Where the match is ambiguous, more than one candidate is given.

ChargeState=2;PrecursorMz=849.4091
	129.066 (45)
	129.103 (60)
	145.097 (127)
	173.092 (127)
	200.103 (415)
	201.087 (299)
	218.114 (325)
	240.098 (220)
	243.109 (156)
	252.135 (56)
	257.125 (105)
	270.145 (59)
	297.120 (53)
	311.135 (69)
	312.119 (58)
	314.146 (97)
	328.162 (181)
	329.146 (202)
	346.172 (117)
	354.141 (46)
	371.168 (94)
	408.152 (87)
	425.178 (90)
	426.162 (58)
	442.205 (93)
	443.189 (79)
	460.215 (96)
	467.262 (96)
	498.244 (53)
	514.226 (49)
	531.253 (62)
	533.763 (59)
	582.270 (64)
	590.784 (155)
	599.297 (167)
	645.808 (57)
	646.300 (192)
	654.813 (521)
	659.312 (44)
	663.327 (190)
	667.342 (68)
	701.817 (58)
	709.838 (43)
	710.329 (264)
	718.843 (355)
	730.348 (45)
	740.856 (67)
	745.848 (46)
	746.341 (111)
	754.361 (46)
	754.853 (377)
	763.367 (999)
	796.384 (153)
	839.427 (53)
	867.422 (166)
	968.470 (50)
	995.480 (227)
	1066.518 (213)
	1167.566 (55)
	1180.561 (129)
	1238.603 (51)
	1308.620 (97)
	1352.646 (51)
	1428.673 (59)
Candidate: TAPPGSKEAEAQANQQA
P(correct): 0.99
Other possibilities: n/a
PTMs: none; Formula: C69H112N22O28; Calculated monoisotopic mass: 1696.8016 Da; Error: +1.2 ppm; Cleavages seen: 9 of 16; Protein match: Adapter Sh3bgrl (Sh3bgrl, Q9JJU8); Protein's organism: Mus musculus; Order not shown by the fragments: T1-A2, P4-A9, Q16-A17
Fragment annotation: 763.367 y15²⁺, 200.103 y2-H2O, 754.853 y15-NH3²⁺, 218.114 y2, 201.087 y2-NH3, 329.146 y3-NH3, 328.162 y3-H2O, 243.109 int. NQ, 145.097 a2, 173.092 b2, 346.172 y3, 257.125 int. QQ, 314.146 int. QAN, 467.262 int. PPGSK, 460.215 y4, 371.168 int. NQQ, 442.205 y4-H2O, 443.189 y4-NH3, 740.856 b15²⁺, 531.253 y5, 1428.673 y14, 270.145 b3, 252.135 b3-H2O, 1167.566 b12, 839.427 b9, 1238.603 b13, 1352.646 b14, 968.470 b10, 514.226 y5-NH3, 754.361 y15-H2O²⁺, 730.348 y7, 659.312 y6

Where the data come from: The sample originates from Mus musculus. The samples were not digested with a protease. Fragmentation by HCD.